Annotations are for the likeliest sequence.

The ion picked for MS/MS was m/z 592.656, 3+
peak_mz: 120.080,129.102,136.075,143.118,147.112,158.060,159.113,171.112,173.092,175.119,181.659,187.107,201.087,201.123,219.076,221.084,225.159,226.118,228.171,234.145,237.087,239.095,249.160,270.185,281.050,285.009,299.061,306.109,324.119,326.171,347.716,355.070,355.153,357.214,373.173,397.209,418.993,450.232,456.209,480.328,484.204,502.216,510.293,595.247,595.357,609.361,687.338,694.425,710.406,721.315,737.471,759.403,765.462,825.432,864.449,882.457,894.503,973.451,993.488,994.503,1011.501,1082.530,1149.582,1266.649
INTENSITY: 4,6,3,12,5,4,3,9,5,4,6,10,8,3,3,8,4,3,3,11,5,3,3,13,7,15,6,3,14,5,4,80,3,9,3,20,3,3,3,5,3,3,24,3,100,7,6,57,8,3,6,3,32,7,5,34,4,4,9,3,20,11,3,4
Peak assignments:
y1-H2O	129.102
imm Y	136.075
int. VA-CO	143.118
y1	147.112
int. VA	171.112
int. AE-CO	173.092
b3-H2O²⁺	175.119
int. AE	201.087
int. TV	201.123
y2	234.145
int. PLD	326.171
b6²⁺	347.716
int. GDTV	373.173
y3	397.209
b4	480.328
y4	510.293
b5	595.357
y5	609.361
b6	694.425
y6	710.406
a7	737.471
b7	765.462
y7	825.432
y8-H2O	864.449
y8	882.457
b8	894.503
y9-H2O	993.488
y9	1011.501
y10	1082.530
b11-H2O	1149.582
Peptide call: RIPLDVAEGDTVIYSK
Conf.: 0.99
Elemental formula: C79H130N20O26
From protein: Co-chaperonin GroES (groES, P9WPE5)
Location: 58-73
Protein's organism: Mycobacterium tuberculosis

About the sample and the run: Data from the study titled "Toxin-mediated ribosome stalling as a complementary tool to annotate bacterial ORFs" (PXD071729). Derived from Mycobacterium tuberculosis H37Rv. The peptides come from proteins digested with trypsin. Acquisition instrument: Orbitrap Eclipse.